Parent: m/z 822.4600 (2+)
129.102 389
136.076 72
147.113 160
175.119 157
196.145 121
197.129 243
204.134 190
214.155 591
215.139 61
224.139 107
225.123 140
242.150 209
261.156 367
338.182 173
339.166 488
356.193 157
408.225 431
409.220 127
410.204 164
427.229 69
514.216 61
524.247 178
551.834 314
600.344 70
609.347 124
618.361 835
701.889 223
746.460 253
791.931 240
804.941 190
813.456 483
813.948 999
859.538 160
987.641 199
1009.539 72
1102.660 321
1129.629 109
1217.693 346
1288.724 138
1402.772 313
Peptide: QINADDKLKPIFGGK [99%]
Modified residues: none; Molecular formula: C74H122N20O22; Monoisotopic mass: 1642.9043 Da; Intensity explained: 88%; Bonds covered: 12 of 14; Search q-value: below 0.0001; Source protein: DNA topoisomerase domain protein (MXAN_1532, Q1DC39); Location: 74-88; Precursor neutral mass: 1642.905 Da; Stretches of unproven order: Q1-I2, P10-I11
Assigned peaks: y1-18 (129.102), y1 (147.113), y2 (204.134), a2 (214.155), b2-18 (224.139), b2-17 (225.123), b2 (242.150), y3 (261.156), b3-18 (338.182), b3-17 (339.166), b3 (356.193), y4 (408.225), b4-18 (409.220), b4-17 (410.204), b4 (427.229), b5-18 (524.247), y10(2+) (551.834), y11-18(2+) (600.344), y11(2+) (609.347), y6 (618.361), y13(2+) (701.889), y7 (746.460), parent-18(2+) (813.456), parent-17(2+) (813.948), y8 (859.538), y9 (987.641), b9-17 (1009.539), y10 (1102.660), y11 (1217.693), y12 (1288.724), y13 (1402.772)

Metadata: Taxon: Myxococcus xanthus DK 1622. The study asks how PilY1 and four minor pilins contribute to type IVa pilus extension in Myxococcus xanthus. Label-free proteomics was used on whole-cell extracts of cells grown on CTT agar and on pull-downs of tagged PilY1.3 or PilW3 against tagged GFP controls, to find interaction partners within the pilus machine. Sample details: strain: DK1622 derivative. Protein digestion was performed with trypsin. The experiment used Q Exactive as its mass spectrometer.